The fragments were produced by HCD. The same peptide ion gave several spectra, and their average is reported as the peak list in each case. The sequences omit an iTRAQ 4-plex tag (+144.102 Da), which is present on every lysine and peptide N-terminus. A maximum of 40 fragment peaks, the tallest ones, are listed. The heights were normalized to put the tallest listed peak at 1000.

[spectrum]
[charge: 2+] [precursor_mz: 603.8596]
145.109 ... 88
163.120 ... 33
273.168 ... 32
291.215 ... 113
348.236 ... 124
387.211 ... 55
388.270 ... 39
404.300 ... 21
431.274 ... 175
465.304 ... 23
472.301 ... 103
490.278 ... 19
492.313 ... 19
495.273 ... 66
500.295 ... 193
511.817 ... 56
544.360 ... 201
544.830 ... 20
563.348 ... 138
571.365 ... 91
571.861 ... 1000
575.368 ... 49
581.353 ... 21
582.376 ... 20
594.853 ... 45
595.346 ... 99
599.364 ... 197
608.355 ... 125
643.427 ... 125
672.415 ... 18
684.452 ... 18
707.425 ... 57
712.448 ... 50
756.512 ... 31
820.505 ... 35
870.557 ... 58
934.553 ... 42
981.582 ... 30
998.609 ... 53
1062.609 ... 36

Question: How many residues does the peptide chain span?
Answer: Peptide length = 8 residues.

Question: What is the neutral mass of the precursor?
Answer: Computed: 1205.705 Da. Method: (m/z − 1.00728) × 2.

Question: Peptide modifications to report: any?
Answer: Yes. To be listed: oxidation on M6.

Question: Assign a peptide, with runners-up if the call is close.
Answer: QNLVIM(ox)GK [confident, 99%]

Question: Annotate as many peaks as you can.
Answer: 145.11 cleaved tag, 273.17 b1, 291.22 y1, 348.24 y2, 387.21 b2, 431.27 y3-CH4SO, 472.30 a3, 495.27 y3, 500.30 b3, 544.36 y4-CH4SO, 571.37 a4, 571.86 parent-CH4SO 2+, 581.35 b4-H2O, 594.85 parent-H2O 2+, 595.35 parent-NH3 2+, 599.36 b4, 608.36 y4, 643.43 y5-CH4SO, 684.45 a5, 707.43 y5, 712.45 b5, 756.51 y6-CH4SO, 820.51 y6, 870.56 y7-CH4SO, 934.55 y7